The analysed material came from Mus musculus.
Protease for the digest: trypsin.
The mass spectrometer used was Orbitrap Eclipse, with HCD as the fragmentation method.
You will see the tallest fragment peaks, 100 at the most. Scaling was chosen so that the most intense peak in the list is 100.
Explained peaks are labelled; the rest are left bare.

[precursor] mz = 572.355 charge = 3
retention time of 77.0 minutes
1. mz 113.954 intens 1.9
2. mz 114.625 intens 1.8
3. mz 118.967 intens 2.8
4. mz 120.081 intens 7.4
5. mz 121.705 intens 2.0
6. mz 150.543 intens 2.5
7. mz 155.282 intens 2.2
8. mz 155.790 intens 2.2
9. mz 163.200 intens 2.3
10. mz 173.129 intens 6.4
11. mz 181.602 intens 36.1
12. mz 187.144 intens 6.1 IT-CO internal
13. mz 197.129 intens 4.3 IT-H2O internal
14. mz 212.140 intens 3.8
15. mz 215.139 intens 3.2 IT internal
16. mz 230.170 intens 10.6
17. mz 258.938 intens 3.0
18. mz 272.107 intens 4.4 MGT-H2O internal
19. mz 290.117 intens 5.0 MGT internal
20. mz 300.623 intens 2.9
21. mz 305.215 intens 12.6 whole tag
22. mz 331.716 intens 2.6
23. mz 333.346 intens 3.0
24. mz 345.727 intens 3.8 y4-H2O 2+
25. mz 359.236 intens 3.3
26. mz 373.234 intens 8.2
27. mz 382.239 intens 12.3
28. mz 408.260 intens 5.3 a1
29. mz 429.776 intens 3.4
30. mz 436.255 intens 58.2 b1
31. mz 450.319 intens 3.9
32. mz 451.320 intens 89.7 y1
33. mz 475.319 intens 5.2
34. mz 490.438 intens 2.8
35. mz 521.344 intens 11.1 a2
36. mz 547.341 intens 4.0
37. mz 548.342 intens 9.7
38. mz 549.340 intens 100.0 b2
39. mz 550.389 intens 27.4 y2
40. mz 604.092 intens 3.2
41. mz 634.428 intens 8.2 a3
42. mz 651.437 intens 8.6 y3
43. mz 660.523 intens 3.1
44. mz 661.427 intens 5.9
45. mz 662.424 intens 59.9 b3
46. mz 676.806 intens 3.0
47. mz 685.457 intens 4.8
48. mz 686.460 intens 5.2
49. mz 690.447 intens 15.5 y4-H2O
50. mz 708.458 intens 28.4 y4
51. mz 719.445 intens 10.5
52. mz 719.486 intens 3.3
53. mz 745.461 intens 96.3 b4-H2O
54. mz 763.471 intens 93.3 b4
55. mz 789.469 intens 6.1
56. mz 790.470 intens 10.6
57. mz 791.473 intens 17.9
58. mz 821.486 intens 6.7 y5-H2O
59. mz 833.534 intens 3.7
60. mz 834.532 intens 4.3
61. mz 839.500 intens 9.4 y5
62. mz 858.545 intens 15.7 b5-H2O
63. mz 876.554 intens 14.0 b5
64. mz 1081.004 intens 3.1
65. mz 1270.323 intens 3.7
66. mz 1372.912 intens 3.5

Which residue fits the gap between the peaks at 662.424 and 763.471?
The step is 101.047; threonine (T) has residue mass 101.048 and matches it.

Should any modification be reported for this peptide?
Yes, list a TMTpro tag on the N-terminus and a TMTpro tag on K10.

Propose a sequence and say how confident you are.
[+304.2071]-MLITIMGTVK[+304.2071] (very likely)

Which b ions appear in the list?
b1, b2, b3, b4 and b5.

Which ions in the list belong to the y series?
y1, y2, y3, y4 and y5.

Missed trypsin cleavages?
Zero missed sites.

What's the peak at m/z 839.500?
The peak at m/z 839.500 is the ion y5, which here means the last 5 residues (MGTVK), charge 1+.